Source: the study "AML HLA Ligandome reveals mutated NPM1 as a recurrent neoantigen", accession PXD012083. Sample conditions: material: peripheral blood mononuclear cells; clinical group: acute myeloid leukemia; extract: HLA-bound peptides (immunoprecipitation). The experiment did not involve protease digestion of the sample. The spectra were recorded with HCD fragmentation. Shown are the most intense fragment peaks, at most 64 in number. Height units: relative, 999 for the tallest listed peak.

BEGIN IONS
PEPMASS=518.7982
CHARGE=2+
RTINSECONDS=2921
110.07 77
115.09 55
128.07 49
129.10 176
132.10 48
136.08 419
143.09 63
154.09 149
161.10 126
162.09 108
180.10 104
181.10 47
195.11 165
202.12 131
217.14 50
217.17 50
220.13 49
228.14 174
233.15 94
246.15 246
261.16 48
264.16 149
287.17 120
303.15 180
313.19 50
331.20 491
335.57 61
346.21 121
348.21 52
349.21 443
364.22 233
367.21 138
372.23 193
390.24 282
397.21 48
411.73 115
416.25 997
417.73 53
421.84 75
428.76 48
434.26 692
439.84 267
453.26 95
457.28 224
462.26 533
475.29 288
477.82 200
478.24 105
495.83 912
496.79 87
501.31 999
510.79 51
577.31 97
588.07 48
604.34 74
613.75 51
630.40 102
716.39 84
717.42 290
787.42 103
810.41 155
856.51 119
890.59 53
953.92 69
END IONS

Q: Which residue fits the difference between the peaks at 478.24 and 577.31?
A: Here the gap is 99.07, a match for valine (V) with its residue mass of 99.07.

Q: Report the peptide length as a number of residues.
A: Length: 9 residues.

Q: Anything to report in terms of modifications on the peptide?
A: Negative.

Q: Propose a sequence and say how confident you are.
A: YRSAVRATL (high, 99%)

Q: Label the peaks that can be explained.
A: 132.10 (y1); 136.08 (Imm-Y); 233.15 (y2); 303.15 (b2-NH3); 367.21 (b6++); 428.76 (y8-NH3++); 453.26 (b8++); 478.24 (b4); 577.31 (b5); 630.40 (y6); 716.39 (b6-NH3); 717.42 (y7); 787.42 (b7-NH3); 856.51 (y8-NH3)

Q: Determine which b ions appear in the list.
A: b4, b5, b6 and b8.

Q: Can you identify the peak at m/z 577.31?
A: At m/z 577.31: b5, corresponding to the first 5 residues (YRSAV), charge 1+.